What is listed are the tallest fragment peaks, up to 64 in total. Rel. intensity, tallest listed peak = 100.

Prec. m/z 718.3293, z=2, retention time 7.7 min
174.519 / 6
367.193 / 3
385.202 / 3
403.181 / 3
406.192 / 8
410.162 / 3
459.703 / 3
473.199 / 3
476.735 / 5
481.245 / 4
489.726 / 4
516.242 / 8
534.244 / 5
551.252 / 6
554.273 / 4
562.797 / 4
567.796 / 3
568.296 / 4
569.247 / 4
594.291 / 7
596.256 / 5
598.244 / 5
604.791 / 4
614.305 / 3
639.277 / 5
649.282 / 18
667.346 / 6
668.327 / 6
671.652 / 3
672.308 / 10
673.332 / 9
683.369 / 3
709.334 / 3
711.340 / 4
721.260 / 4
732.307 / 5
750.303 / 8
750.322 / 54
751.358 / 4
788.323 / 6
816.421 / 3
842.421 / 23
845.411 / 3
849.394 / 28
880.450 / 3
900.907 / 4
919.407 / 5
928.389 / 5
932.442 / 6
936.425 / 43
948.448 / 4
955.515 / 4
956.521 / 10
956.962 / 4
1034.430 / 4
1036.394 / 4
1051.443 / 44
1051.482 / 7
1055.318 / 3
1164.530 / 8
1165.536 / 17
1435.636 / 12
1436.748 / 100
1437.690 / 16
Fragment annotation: 406.192 y3 +D(+57.02)SK, 534.244 y4 +Q, 649.282 y5 +D, 750.322 y6 +T, 849.394 y7 +V, 936.425 y8 +S, 1051.443 y9 +D, 1164.530 y10 +L, 385.202 b4, 516.242 y4-H2O, 732.307 y6-H2O, 919.407 y8-NH3, 459.703 y8-H2O^2+, 1034.430 y9-NH3, 367.193 b4-H2O, 569.247 b6-H2O, 668.327 b7-H2O, 709.334 p-H2O^2+, 403.181 int(DSVT)
Hits:
1. DGVLDSVTDQD(+57.02)SK [0.70]

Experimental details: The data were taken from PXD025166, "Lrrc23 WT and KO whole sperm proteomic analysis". The sample was prepared from Mus musculus. Sperm lysed in 6 M urea, methanol-chloroform precipitation, Rapigest, DTT reduction, iodoacetamide alkylation, in-solution trypsin digestion, C18 tip cleanup; nanoLC C18 18-min gradient on timsTOF Pro, positive mode. Protease for the digest: trypsin. The mass spectrometer was timsTOF Pro.